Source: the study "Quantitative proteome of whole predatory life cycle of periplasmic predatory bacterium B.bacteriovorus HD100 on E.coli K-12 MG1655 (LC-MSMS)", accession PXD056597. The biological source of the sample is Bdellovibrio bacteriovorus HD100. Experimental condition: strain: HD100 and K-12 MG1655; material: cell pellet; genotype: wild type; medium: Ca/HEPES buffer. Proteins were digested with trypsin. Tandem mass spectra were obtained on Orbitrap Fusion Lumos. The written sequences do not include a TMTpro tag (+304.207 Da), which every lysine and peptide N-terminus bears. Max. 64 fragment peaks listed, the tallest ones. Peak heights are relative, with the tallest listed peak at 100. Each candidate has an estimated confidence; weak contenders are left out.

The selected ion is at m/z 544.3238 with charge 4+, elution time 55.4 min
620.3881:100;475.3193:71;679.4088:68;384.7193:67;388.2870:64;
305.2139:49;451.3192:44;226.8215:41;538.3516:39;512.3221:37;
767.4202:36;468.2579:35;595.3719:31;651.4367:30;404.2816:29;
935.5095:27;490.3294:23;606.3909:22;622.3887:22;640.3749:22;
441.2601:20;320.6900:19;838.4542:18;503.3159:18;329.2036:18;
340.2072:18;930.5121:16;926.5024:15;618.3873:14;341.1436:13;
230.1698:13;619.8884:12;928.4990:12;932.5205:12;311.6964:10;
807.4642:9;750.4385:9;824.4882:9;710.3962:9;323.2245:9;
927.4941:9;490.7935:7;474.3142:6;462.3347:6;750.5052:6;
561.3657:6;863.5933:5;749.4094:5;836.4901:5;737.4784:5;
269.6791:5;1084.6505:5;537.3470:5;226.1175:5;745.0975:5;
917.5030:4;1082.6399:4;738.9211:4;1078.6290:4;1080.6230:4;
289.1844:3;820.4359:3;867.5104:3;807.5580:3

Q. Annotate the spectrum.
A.
451.3192  y(1) +K
538.3516  y(2) +S
269.6791  y(2)^2
595.3719  y(3) +G
710.3962  y(4) +D
767.4202  y(5) +G
838.4542  y(6) +A
935.5095  y(7) +P
468.2579  y(7)^2
404.2816  b(1) +V
475.3193  b(2) +A
622.3887  b(3) +F
679.4088  b(4) +G
750.4385  b(5) +A
807.4642  b(6) +G
620.3881  b(7)^2 +K
289.1844  y(3)-18^2
749.4094  y(5)-18
917.5030  y(7)-18
226.1175  internal PAG
341.1436  internal PAGD
462.3347  internal GK-28
490.3294  internal GK
561.3657  internal AGK
618.3873  internal GAGK
305.2139  intact tag

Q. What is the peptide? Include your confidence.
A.
#1 VAFGAGKPAGDGSK | secure, 99%

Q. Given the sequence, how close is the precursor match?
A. Referenced to the computed m/z of 544.3242, the error is -0.7 ppm.